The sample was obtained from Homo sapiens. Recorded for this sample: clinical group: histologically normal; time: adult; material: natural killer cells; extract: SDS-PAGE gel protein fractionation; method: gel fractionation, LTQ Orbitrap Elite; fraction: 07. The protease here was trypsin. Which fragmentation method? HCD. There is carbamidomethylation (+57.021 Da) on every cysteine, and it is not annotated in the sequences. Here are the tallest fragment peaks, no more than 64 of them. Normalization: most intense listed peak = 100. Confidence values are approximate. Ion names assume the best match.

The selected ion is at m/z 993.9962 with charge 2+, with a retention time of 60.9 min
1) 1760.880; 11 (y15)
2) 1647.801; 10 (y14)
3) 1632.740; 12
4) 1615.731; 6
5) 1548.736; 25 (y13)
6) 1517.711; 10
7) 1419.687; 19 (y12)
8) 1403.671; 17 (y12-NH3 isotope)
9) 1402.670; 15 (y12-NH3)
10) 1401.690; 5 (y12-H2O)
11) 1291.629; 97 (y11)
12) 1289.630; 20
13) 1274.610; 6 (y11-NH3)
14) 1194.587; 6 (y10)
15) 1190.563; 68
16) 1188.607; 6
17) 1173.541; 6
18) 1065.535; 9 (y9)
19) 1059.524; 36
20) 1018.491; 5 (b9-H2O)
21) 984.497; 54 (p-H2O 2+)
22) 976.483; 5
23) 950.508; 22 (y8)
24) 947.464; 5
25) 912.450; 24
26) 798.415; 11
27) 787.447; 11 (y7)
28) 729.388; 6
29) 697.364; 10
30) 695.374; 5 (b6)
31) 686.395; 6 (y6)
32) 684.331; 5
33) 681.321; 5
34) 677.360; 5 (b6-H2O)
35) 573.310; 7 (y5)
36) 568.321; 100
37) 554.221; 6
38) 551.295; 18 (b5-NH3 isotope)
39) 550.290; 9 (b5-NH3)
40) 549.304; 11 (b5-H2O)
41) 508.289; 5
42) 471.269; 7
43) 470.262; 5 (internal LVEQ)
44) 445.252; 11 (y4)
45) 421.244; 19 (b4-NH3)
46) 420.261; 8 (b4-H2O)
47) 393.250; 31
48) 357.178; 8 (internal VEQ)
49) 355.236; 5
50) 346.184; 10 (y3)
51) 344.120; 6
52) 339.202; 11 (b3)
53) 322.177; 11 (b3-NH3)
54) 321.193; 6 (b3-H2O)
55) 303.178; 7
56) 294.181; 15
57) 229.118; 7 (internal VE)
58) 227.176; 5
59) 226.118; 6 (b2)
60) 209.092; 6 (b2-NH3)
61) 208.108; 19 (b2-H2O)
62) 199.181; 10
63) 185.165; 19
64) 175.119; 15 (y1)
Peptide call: QPLVEQPEDYTLQVNGR isolated at M+1
Assignment confidence: 0.90
Modifications: none
Chemical formula: C86H136N24O30
Explained intensity: 53%
Bonds covered: 14 of 16
Source protein: Phosphatidylinositol 4,5-bisphosphate 3-kinase catalytic subunit delta isoform (PIK3CD, O00329)
Residues: 230-246
Precursor neutral mass: 1985.978 Da (M+1 peak)